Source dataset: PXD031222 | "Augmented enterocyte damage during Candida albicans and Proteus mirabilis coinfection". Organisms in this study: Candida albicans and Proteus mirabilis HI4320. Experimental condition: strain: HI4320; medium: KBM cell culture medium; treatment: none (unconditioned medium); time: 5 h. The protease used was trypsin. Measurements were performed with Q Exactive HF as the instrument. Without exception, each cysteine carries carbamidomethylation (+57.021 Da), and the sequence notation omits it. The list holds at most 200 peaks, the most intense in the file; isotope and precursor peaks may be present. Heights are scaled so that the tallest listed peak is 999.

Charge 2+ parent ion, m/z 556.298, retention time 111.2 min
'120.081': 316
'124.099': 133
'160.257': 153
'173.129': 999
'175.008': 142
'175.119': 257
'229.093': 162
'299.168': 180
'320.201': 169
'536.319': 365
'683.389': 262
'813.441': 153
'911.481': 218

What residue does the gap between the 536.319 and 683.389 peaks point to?
The spacing of 147.070 matches phenylalanine (F), whose residue mass is 147.068.

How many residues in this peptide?
9 residues long.

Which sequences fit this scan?
SLNNFFTIR
Estimated confidence: 0.99
Competing matches: none

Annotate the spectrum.
F immonium 120.081 | a2 173.129 | y1 175.119 | int(NN) 229.093 | y4 536.319 | y5 683.389 | y7 911.481

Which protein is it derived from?
Cysteine--tRNA ligase (cysS, B4F1M6, Proteus mirabilis), residues 270 to 278.

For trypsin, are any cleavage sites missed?
Missed cleavages: none.

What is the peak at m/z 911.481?
m/z 911.481, ion y7, the last 7 residues (NNFFTIR), charge 1+.